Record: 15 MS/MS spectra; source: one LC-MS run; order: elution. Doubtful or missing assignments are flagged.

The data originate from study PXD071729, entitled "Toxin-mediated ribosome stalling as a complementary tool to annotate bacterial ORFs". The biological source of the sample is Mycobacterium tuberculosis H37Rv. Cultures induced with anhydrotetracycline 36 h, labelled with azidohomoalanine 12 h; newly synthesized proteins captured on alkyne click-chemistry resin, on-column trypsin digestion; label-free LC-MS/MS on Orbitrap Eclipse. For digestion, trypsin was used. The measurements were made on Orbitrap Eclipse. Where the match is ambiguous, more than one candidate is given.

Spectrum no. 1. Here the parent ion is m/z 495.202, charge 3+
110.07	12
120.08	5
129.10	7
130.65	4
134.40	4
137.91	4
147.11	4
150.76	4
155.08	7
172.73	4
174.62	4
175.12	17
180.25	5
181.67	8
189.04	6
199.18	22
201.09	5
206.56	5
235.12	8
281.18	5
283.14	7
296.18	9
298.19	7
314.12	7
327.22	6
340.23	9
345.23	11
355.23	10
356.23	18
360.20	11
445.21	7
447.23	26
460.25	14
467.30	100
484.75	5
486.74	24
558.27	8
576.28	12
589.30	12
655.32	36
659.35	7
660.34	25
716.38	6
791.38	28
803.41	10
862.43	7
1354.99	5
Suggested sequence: no peptide assigned

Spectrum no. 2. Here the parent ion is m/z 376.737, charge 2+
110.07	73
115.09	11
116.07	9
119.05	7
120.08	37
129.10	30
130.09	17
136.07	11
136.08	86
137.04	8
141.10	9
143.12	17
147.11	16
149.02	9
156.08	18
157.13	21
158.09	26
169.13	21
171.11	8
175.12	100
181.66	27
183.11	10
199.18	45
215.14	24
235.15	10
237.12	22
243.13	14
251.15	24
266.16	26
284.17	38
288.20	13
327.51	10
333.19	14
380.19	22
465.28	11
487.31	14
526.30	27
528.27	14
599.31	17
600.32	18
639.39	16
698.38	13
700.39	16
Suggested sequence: no confident match

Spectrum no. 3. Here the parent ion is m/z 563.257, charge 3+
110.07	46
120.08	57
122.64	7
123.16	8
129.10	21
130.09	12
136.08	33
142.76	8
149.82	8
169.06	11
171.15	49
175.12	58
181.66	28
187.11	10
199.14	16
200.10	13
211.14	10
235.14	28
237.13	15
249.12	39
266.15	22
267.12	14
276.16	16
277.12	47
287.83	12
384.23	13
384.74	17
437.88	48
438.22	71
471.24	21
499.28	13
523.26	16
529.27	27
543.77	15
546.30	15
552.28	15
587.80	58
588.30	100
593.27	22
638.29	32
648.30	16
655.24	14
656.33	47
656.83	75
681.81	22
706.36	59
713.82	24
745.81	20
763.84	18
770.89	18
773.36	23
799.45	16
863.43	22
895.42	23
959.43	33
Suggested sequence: unknown

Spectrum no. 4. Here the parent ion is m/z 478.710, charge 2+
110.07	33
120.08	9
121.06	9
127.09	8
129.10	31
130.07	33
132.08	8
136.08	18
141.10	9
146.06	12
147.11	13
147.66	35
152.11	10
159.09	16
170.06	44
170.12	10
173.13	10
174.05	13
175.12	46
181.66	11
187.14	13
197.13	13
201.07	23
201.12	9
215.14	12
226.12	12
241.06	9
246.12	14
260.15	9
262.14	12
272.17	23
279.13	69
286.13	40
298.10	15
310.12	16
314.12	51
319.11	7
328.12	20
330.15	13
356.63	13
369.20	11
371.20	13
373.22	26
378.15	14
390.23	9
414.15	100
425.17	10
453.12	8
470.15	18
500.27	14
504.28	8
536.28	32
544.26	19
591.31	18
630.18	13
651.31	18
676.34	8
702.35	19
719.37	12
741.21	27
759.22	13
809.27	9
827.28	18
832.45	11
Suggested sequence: no confident match

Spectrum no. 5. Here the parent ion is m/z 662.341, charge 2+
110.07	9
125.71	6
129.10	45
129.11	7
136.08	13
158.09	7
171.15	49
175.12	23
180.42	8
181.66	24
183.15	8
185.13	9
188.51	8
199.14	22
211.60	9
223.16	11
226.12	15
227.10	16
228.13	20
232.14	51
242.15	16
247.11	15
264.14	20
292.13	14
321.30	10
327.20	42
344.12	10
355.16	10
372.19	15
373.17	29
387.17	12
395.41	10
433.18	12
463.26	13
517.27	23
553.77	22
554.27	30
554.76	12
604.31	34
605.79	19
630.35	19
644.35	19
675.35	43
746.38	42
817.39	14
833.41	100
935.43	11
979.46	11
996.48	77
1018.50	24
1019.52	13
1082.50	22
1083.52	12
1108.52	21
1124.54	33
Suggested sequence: no confident match
A peptide near this m/z would explain some peaks: VVQYSAASGLDGR (2+), giving 175.12 [y_1], 199.14 [b_2], 232.14 [y_2], 327.20 [b_3], 517.27 [y_5], 604.31 [y_6], 675.35 [y_7], 746.38 [y_8], 833.41 [y_9], 996.48 [y_10], 1124.54 [y_11]

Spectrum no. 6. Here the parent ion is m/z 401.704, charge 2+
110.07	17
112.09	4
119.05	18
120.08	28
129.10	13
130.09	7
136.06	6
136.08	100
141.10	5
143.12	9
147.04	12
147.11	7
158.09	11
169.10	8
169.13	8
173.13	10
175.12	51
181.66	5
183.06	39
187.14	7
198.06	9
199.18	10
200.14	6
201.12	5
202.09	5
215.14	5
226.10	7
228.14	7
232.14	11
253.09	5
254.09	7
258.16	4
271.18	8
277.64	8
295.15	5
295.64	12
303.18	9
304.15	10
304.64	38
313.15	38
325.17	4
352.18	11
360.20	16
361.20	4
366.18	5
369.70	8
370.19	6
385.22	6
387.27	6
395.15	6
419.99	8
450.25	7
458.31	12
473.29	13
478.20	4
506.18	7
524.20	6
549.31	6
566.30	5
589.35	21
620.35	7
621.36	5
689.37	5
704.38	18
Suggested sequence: unknown

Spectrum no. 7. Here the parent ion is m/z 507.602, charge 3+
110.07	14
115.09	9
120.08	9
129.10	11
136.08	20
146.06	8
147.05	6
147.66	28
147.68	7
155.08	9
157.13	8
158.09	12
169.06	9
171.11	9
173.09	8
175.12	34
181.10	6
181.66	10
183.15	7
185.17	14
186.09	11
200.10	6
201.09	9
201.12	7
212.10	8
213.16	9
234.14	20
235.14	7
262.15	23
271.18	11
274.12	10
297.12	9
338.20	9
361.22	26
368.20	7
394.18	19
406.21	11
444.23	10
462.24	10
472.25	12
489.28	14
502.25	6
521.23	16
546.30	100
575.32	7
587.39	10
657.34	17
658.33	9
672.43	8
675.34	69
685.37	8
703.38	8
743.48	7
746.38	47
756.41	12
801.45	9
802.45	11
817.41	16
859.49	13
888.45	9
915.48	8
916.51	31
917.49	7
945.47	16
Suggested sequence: no peptide assigned

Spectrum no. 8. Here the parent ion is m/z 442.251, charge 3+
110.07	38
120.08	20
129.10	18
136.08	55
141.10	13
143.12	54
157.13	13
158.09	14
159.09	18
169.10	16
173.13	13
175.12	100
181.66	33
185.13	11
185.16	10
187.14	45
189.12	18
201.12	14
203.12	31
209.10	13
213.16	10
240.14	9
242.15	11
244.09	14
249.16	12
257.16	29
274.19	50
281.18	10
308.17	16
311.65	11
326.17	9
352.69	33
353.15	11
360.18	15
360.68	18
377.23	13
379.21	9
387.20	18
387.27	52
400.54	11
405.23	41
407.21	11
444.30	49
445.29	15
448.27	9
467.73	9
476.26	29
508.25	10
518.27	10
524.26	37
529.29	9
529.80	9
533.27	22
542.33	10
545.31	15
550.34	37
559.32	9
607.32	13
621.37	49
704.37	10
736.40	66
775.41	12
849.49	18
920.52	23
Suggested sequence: PAVHALDAYLVR
P(correct): 90%
Molecular formula: C61H97N17O16
Peak annotations: 175.12 [y_1], 736.40 [y_6], 136.08 [immonium Y], 387.27 [y_3], 274.19 [y_2], 621.37 [y_5], 405.23 [b_4], 110.07 [immonium H], 550.34 [y_4], 352.69 [b_7 2+], 203.12 [b_4 2+], 257.16 [y_2-NH3], 476.26 [b_5], 920.52 [y_8], 849.49 [y_7], 308.17 [int(AVH)], 169.10 [b_2], 158.09 [y_1-NH3], 157.13 [int(AL-CO)], 209.10 [int(HA)], 377.23 [a_4], 141.10 [a_2], 775.41 [b_8], 185.13 [int(AL)], 704.37 [b_7], 185.16 [int(LV-CO)], 213.16 [int(LV)], 379.21 [int(AVHA)], 529.80 [y_9 2+ iso1], 529.29 [y_9 2+], 448.27 [a_5]

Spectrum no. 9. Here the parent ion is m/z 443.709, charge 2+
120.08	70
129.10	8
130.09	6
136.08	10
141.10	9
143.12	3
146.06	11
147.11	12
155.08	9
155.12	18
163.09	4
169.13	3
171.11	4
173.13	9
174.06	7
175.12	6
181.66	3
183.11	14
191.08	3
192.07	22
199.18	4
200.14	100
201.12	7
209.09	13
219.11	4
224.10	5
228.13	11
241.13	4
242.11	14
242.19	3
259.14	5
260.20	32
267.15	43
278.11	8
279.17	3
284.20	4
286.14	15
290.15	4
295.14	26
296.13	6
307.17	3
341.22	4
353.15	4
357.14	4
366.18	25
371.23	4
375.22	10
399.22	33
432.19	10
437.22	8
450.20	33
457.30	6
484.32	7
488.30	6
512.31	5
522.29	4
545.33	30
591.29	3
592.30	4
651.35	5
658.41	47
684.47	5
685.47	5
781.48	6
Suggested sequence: unassigned

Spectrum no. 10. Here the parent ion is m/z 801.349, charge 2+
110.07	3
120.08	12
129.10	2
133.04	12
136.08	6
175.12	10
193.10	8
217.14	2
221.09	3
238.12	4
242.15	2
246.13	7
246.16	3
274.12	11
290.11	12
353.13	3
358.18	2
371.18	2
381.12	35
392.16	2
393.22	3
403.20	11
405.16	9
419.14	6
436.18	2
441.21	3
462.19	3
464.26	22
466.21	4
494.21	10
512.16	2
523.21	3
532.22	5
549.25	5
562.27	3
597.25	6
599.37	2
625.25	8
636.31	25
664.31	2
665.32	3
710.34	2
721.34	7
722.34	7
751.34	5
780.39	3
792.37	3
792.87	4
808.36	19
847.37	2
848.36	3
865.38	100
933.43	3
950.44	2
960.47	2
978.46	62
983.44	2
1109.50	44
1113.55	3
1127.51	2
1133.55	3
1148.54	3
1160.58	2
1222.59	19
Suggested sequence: DPEGDHHPRPSDDK
P(correct): 60%
Peak annotations: 110.07 [immonium H], 129.10 [y_1-H2O]
Probably mixed in: GYC(+57.02)LMIGGDGDAFAR (2+), giving 175.12 [y_1], 221.09 [b_2], 246.16 [y_2], 381.12 [b_3], 393.22 [y_3], 464.26 [y_4], 494.21 [b_4], 625.25 [b_5], 636.31 [y_6], 751.34 [y_7], 808.36 [y_8], 865.38 [y_9], 978.46 [y_10], 1109.50 [y_11], 1222.59 [y_12]

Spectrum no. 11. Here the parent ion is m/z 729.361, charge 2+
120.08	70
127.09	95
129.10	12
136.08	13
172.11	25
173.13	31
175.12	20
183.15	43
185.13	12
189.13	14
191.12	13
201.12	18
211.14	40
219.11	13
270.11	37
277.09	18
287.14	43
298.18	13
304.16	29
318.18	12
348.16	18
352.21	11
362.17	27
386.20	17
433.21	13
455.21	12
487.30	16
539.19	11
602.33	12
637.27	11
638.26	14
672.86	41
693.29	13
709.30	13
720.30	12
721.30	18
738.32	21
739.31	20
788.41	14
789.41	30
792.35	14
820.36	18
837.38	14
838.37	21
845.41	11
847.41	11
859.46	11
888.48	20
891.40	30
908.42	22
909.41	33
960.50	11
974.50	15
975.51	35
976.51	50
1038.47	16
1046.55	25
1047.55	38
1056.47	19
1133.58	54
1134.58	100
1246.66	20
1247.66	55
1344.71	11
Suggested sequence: none found

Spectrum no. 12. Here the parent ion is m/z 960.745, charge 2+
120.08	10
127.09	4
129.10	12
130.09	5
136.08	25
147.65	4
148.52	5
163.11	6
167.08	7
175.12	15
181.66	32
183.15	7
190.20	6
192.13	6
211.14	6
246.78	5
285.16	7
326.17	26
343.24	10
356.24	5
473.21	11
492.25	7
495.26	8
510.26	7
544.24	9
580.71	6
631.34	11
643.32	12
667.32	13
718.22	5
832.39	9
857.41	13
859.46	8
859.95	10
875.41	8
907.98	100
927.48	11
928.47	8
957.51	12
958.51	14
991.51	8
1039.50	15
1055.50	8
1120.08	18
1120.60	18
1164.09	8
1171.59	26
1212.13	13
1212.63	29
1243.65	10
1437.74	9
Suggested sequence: unknown

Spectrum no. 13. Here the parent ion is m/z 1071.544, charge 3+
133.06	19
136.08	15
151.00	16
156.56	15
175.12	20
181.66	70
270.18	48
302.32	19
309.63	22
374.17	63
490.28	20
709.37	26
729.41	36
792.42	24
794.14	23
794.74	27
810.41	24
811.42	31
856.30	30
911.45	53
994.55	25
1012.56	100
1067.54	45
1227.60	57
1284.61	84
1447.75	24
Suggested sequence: unassigned

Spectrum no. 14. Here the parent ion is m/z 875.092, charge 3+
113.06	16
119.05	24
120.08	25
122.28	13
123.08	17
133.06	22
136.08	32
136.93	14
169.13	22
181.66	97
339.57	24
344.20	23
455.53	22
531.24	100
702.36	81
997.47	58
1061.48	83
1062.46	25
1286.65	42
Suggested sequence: LGAFPIGPVFGDDYLPM(+15.99)DPVEAMR
P(correct): 60%
Peak annotations: 531.24 [y_9 2+], 1061.48 [y_9], 702.36 [y_6], 997.47 [y_9-CH4SO], 1286.65 [b_13], 136.08 [immonium Y], 120.08 [immonium F], 344.20 [int(PVF)]

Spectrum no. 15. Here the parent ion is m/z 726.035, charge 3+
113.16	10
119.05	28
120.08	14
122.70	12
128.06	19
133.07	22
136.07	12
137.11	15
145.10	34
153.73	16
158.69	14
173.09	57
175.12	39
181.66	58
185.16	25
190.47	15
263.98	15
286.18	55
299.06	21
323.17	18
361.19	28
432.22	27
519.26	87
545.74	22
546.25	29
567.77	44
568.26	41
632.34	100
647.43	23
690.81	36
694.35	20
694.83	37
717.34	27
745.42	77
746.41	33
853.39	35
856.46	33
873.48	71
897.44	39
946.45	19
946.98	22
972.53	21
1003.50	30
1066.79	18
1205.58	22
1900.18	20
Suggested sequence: no confident match